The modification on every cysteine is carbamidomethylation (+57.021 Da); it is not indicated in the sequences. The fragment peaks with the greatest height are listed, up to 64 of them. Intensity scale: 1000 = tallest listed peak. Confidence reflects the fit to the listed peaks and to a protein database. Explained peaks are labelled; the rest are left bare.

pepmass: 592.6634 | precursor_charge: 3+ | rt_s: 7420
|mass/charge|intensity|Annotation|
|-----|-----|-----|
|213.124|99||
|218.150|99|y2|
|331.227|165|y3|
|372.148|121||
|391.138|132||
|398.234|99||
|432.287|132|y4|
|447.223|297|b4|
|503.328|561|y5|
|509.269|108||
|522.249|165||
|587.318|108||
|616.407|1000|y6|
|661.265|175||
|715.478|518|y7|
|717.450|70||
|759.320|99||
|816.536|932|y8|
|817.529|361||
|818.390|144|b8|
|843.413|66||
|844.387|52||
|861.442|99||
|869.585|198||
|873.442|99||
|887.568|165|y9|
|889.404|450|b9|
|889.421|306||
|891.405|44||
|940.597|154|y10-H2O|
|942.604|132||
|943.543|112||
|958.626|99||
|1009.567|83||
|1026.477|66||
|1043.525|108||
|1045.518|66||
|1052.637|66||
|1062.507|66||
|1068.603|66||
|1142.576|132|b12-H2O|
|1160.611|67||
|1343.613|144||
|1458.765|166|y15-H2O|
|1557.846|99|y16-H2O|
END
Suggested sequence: ISVM(ox)GGEQAATVLATIAK, 90%
PTMs: oxidation on M4 | Elemental formula: C76H134N20O26S | Monoisotopic mass: 1774.9499 Da | Bonds covered: 10 of 17 | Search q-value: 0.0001 | Precursor neutral mass: 1774.968 Da

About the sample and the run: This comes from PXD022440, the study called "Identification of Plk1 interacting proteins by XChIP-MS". The sample was obtained from Xenopus laevis. Recorded for this sample: material: chromatin immunoprecipitate from sperm nuclei replicated in egg extract; extract: formaldehyde cross-linked chromatin immunoprecipitation, in-gel tryptic digest. Proteolytic enzyme: trypsin. Run on TripleTOF 4600.